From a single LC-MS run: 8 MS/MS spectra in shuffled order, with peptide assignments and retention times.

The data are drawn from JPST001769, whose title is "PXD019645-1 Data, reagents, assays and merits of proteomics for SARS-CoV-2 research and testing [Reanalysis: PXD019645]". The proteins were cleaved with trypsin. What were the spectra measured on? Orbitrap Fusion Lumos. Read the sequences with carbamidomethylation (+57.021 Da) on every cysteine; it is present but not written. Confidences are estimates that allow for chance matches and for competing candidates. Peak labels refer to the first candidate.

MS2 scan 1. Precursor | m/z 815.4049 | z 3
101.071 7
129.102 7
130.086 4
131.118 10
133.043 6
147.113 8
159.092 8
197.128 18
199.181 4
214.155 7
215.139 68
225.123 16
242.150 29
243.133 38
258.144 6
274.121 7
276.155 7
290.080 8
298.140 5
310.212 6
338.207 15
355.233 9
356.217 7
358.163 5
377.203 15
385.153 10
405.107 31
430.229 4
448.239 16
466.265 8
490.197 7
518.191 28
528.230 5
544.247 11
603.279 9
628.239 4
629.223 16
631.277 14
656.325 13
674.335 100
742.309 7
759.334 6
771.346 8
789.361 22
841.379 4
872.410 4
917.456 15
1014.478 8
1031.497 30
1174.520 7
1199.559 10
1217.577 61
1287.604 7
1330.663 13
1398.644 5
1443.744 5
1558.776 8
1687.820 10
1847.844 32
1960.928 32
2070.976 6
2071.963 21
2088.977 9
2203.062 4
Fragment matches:
- 147.113: y1
- 276.155: y2
- 377.203: y3
- 448.239: y4
- 674.335: y6
- 789.361: y7
- 917.456: y8
- 1031.497: y9
- 1217.577: y10
- 1330.663: y11
- 1443.744: y12
- 1558.776: y13
- 1687.820: y14
- 1847.844: y15
- 1960.928: y16
- 2088.977: y17
- 243.133: b2
- 356.217: b3
- 129.102: y1-H2O
- 130.086: y1-NH3
- 258.144: y2-H2O
- 430.229: y4-H2O
- 656.325: y6-H2O
- 771.346: y7-H2O
- 1014.478: y9-NH3
- 1199.559: y10-H2O
- 2070.976: y17-H2O
- 2071.963: y17-NH3
- 225.123: b2-H2O
- 338.207: b3-H2O
- 466.265: b4-H2O
- 215.139: a2
- 214.155: int. LQ-CO
- 242.150: int. LQ
- 274.121: int. LC
- 290.080: int. CE
- 298.140: int. PEA
- 355.233: int. LLQ
- 358.163: int. EDL
- 405.107: int. CED
- 518.191: int. LCED
- 528.230: int. PEATE
- 544.247: int. WNKD
- 101.071: imm Q
- 133.043: imm C(cam)
- 159.092: imm W
Putative IDs:
- ELLQLCEDLIWNKDPEATEK 99%
Recorded at 13.5 min

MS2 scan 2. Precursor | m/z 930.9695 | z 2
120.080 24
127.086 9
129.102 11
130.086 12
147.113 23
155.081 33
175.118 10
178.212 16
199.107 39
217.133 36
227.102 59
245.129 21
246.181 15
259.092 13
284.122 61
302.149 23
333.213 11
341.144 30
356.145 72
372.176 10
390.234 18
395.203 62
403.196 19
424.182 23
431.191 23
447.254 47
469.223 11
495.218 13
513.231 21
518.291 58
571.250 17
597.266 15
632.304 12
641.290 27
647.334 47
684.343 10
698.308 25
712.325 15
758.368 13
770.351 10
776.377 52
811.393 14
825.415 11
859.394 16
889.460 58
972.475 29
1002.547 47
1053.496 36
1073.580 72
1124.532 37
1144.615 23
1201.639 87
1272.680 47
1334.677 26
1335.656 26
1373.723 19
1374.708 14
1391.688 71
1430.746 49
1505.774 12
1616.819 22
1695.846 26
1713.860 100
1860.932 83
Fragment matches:
- 147.113: y1
- 246.181: y2
- 333.213: y3
- 390.234: y4
- 447.254: y5
- 518.291: y6
- 647.334: y7
- 776.377: y8
- 889.460: y9
- 1002.547: y10
- 1073.580: y11
- 1144.615: y12
- 1201.639: y13
- 1272.680: y14
- 1373.723: y15
- 1430.746: y16
- 1616.819: y18
- 1713.860: y19
- 245.129: b2
- 302.149: b3
- 431.191: b4
- 859.394: b10
- 972.475: b11
- 129.102: y1-H2O
- 130.086: y1-NH3
- 758.368: y8-H2O
- 1695.846: y19-H2O
- 571.250: b6-H2O
- 770.351: b9-H2O
- 217.133: a2
- 403.196: a4
- 1860.932: prec
- 127.086: int. PG-CO
- 155.081: int. PG
- 259.092: int. EE
- 284.122: int. PGE
- 341.144: int. PGEG
- 372.176: int. LEE
- 513.231: int. PGEGTA
- 120.080: imm F
Putative IDs:
- FPGEGTAGAALLEEAGGSVK 99%
Recorded at 12.7 min

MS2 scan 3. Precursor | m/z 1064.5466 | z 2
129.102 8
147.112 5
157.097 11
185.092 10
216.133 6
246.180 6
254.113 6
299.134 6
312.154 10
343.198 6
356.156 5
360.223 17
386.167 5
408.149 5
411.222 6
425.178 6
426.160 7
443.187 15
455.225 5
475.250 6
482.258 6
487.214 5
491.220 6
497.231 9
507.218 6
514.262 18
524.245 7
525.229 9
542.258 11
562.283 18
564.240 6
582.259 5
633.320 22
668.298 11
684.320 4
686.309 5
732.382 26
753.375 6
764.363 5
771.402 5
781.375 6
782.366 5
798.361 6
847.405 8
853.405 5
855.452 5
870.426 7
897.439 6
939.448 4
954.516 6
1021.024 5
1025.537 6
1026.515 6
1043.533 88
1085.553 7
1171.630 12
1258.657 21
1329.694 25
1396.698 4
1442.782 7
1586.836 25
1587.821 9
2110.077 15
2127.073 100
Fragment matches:
- 147.112: y1
- 246.180: y2
- 360.223: y3
- 475.250: y4
- 562.283: y5
- 633.320: y6
- 732.382: y7
- 847.405: y8
- 1043.533: y10
- 1171.630: y11
- 1258.657: y12
- 1329.694: y13
- 1442.782: y14
- 1586.836: y16
- 1021.024: y21 2+
- 185.092: b2
- 386.167: b4
- 443.187: b5
- 542.258: b6
- 686.309: b8
- 870.426: b10
- 1085.553: b12
- 1396.698: b15
- 129.102: y1-H2O
- 343.198: y3-NH3
- 1025.537: y10-H2O
- 1026.515: y10-NH3
- 254.113: b3-H2O
- 425.178: b5-H2O
- 426.160: b5-NH3
- 524.245: b6-H2O
- 525.229: b6-NH3
- 582.259: b7-NH3
- 668.298: b8-H2O
- 781.375: b9-H2O
- 782.366: b9-NH3
- 853.405: b10-NH3
- 939.448: b11-H2O
- 157.097: a2
- 514.262: a6
- 216.133: int. SK
- 299.134: int. PSN
- 312.154: int. PVD
- 356.156: int. PSNG
- 411.222: int. PVDV
- 455.225: int. PSNGV
- 482.258: int. PVDVA
Putative IDs:
- SPSNGVGSLASKPVDVASDNVK 99%
Recorded at 8.0 min

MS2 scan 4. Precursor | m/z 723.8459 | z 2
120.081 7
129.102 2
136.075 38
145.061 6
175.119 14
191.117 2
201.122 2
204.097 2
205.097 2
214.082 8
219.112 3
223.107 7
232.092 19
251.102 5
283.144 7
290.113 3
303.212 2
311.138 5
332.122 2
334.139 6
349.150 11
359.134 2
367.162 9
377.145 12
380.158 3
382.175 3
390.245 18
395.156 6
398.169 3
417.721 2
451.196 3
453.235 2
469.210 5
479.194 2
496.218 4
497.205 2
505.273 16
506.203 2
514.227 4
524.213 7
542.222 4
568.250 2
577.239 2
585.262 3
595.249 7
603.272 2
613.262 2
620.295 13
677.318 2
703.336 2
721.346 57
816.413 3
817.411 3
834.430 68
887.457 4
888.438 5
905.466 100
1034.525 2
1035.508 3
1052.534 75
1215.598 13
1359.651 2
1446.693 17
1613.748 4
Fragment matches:
- 175.119: y1
- 303.212: y2
- 390.245: y3
- 505.273: y4
- 620.295: y5
- 721.346: y6
- 834.430: y7
- 417.721: y7 2+
- 905.466: y8
- 453.235: y8 2+
- 1052.534: y9
- 1215.598: y10
- 1359.651: y12
- 145.061: b2
- 232.092: b3
- 395.156: b4
- 542.222: b5
- 613.262: b6
- 603.272: y5-NH3
- 703.336: y6-H2O
- 816.413: y7-H2O
- 887.457: y8-H2O
- 888.438: y8-NH3
- 1034.525: y9-H2O
- 1035.508: y9-NH3
- 214.082: b3-H2O
- 377.145: b4-H2O
- 524.213: b5-H2O
- 595.249: b6-H2O
- 204.097: a3
- 367.162: a4
- 514.227: a5
- 585.262: a6
- 191.117: int. FA-CO
- 219.112: int. FA
- 223.107: int. SY-CO
- 251.102: int. SY
- 283.144: int. YF-CO
- 311.138: int. YF
- 380.158: int. SYF-H2O
- 382.175: int. YFA
- 398.169: int. SYF
- 469.210: int. SYFA
- 120.081: imm F
- 136.075: imm Y
- 817.411: y7-H2O isotope
Putative IDs:
- SGSYFALTDDSKR 99%
Recorded at 7.3 min

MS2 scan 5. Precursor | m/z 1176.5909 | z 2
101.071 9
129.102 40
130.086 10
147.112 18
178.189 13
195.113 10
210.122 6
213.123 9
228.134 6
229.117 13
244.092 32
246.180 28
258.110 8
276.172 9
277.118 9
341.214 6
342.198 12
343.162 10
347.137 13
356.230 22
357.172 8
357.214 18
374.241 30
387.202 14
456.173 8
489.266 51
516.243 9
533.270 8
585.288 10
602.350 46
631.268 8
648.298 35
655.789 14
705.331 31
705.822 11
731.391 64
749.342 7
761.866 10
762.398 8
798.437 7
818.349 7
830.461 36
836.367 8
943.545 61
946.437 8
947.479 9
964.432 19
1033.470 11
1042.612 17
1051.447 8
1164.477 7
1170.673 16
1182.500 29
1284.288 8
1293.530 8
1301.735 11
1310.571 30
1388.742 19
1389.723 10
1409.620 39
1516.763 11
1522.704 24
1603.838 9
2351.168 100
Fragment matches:
- 147.112: y1
- 246.180: y2
- 374.241: y3
- 489.266: y4
- 602.350: y5
- 731.391: y6
- 830.461: y7
- 943.545: y8
- 1042.612: y9
- 1170.673: y10
- 1301.735: y11
- 1388.742: y12
- 1603.838: y14
- 276.172: b2
- 533.270: b4
- 648.298: b5
- 749.342: b6
- 836.367: b7
- 964.432: b8
- 1182.500: b10
- 1310.571: b11
- 655.789: b11 2+
- 1409.620: b12
- 705.331: b12 2+
- 1522.704: b13
- 761.866: b13 2+
- 129.102: y1-H2O
- 130.086: y1-NH3
- 356.230: y3-H2O
- 357.214: y3-NH3
- 387.202: b3-H2O
- 516.243: b4-NH3
- 631.268: b5-NH3
- 946.437: b8-H2O
- 1033.470: b9-H2O
- 1164.477: b10-H2O
- 1293.530: b11-NH3
- 228.134: int. QV
- 229.117: int. VE
- 244.092: int. QD
- 258.110: int. EQ
- 277.118: int. FE
- 343.162: int. DQV
- 347.137: int. QSM
- 101.071: imm Q
Putative IDs:
- KFEQDTSQSMQVLVEIDQVK 99%
Recorded at 12.3 min

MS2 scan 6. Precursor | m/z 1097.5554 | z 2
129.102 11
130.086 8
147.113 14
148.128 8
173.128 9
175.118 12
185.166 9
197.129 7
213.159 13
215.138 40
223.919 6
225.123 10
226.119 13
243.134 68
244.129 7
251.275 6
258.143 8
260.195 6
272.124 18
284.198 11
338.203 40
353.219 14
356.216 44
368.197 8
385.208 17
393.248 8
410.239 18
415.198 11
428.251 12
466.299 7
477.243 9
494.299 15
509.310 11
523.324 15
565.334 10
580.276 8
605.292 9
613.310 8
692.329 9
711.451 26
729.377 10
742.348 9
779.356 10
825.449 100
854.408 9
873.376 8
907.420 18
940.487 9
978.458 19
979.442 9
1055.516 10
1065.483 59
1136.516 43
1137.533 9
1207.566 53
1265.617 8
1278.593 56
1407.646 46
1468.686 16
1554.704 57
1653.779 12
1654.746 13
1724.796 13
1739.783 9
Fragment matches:
- 175.118: y1
- 477.243: y4
- 605.292: y6
- 692.329: y7
- 779.356: y8
- 907.420: y9
- 978.458: y10
- 1065.483: y11
- 1136.516: y12
- 1207.566: y13
- 1278.593: y14
- 1407.646: y15
- 1554.704: y16
- 1653.779: y17
- 1724.796: y18
- 258.143: b3
- 854.408: y18-NH3 2+
- 523.324: b6-H2O
- 226.119: int. GSV-H2O
- 244.129: int. GSV
- 272.124: int. EAA
- 284.198: int. VLA
Putative IDs:
- IGSVLAVFEAAASAQSSGASQSR 98%
Recorded at 15.1 min

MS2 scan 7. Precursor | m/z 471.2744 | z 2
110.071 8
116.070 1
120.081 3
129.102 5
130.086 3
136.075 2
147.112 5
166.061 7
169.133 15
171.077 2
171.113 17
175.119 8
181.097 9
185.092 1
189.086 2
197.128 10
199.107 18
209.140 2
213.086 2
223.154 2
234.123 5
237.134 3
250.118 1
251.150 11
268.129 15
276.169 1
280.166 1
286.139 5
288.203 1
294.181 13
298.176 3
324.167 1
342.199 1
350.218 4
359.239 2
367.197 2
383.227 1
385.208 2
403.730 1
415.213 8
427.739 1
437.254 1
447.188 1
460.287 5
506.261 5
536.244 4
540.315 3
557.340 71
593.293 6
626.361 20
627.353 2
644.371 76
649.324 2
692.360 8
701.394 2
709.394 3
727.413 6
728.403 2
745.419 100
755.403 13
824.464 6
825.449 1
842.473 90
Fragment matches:
- 175.119: y1
- 288.203: y2
- 359.239: y3
- 460.287: y4
- 557.340: y5
- 644.371: y6
- 745.419: y7
- 842.473: y8
- 197.128: b2
- 298.176: b3
- 385.208: b4
- 540.315: y5-NH3
- 626.361: y6-H2O
- 727.413: y7-H2O
- 824.464: y8-H2O
- 825.449: y8-NH3
- 280.166: b3-H2O
- 367.197: b4-H2O
- 169.133: a2
- 171.077: int. TS-H2O
- 171.113: int. PT-CO
- 181.097: int. PT-H2O
- 185.092: int. SP
- 189.086: int. TS
- 199.107: int. PT
- 268.129: int. PTS-H2O
- 286.139: int. PTS
- 383.227: int. PTAI
Putative IDs:
- VPTSPTAIR 99%
Recorded at 5.9 min

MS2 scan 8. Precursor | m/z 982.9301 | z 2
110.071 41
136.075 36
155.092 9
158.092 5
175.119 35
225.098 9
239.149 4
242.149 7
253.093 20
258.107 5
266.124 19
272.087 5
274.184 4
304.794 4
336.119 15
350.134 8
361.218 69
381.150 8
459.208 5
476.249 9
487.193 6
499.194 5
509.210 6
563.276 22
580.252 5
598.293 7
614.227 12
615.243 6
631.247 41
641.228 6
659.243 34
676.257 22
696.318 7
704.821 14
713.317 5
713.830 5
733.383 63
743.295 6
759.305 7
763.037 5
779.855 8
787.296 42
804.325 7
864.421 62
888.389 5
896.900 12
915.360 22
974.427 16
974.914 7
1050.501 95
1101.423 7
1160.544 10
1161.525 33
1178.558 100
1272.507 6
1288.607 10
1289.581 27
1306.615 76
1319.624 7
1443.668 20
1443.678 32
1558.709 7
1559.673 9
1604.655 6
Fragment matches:
- 175.119: y1
- 274.184: y2
- 361.218: y3
- 476.249: y4
- 563.276: y5
- 733.383: y7
- 864.421: y8
- 1050.501: y9
- 1178.558: y10
- 1306.615: y11
- 1443.678: y12
- 1558.709: y13
- 779.855: y13 2+
- 896.900: y15 2+
- 336.119: b3
- 659.243: b6
- 787.296: b7
- 915.360: b8
- 1101.423: b9
- 1604.655: b14
- 158.092: y1-NH3
- 1160.544: y10-H2O
- 1161.525: y10-NH3
- 1288.607: y11-H2O
- 1289.581: y11-NH3
- 713.830: y12-NH3 2+
- 888.389: y15-NH3 2+
- 641.228: b6-H2O
- 631.247: a6
- 759.305: a7
- 974.427: prec-NH3 2+
- 225.098: int. DH-CO
- 253.093: int. DH
- 266.124: int. HQ
- 350.134: int. DYA
- 381.150: int. DHQ
- 487.193: int. YADH
- 509.210: int. DHQQ
- 110.071: imm H
- 136.075: imm Y
Putative IDs:
- GDYADHQQWMGLSDSVR 99%
Recorded at 9.7 min